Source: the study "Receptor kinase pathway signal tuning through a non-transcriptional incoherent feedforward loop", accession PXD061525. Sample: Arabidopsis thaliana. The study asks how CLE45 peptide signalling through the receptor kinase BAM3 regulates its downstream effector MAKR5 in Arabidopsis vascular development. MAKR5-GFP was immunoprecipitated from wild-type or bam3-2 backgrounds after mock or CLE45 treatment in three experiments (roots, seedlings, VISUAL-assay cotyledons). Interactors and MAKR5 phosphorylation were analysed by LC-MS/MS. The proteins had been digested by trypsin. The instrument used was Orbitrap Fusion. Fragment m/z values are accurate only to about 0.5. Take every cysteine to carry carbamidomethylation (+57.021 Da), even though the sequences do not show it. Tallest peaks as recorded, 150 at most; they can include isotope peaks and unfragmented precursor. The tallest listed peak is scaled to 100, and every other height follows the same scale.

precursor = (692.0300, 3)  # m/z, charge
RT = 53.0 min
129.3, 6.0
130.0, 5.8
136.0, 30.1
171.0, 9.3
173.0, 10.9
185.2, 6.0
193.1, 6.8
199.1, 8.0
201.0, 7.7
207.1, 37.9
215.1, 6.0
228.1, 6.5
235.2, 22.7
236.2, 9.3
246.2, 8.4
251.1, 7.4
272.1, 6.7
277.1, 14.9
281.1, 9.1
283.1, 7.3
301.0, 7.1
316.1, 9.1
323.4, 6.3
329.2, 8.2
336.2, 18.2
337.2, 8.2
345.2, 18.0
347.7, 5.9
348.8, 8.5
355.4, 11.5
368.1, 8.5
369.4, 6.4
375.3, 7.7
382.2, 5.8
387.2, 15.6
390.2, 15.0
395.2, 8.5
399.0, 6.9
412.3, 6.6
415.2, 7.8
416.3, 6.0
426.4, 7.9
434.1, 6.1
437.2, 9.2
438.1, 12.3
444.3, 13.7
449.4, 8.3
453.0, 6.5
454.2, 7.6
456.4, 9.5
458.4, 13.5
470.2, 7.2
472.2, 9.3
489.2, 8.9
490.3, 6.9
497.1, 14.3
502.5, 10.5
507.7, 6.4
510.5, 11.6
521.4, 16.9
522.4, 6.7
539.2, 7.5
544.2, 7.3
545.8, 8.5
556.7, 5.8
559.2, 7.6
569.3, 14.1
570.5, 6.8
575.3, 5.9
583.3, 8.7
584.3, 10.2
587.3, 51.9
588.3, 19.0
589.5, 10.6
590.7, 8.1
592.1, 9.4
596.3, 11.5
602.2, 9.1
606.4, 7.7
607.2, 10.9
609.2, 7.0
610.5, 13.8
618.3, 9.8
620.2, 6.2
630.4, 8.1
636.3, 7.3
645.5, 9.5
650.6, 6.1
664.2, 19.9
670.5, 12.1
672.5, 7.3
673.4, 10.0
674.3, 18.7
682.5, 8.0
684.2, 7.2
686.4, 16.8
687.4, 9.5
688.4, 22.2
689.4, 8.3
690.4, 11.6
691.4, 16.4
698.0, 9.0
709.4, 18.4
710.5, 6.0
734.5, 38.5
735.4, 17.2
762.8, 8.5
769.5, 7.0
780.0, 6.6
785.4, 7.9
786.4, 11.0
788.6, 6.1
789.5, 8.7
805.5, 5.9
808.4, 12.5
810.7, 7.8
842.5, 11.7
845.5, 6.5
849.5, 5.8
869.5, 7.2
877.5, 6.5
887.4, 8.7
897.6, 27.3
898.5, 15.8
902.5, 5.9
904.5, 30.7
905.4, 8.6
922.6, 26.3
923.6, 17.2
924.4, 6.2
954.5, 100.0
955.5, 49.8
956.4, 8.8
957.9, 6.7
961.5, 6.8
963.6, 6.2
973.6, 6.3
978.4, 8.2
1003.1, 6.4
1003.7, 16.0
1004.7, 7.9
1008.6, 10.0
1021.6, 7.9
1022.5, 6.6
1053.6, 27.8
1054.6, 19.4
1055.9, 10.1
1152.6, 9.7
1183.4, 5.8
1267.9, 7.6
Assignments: y2 246.2, y3 345.2, y4 458.4, y5 587.3, y6 734.5, y7 897.6, y7²⁺ 449.4, y8 954.5, y9 1053.6, y10 1152.6, b2 235.2, b3 336.2, b6 607.2, b10 1021.6, b4-H2O 415.2, a2 207.1, immonium Y 136.0, y5 isotope 588.3, y6 isotope 735.4, y7 isotope 898.5, y8 isotope 955.5, b10 isotope 1022.5, y9 isotope 1054.6
Proposed peptide: AYTPSSTVDVVGYFELVVK, secure
Modifications: none | Formula: C97H148N20O30 | Calculated monoisotopic mass: 2073.0670 Da | Explained intensity: 32% | Backbone bonds with an ion: 12 of 18 | Order not shown by the fragments: A1-Y2, P4-S6, T7-D9, V18-K19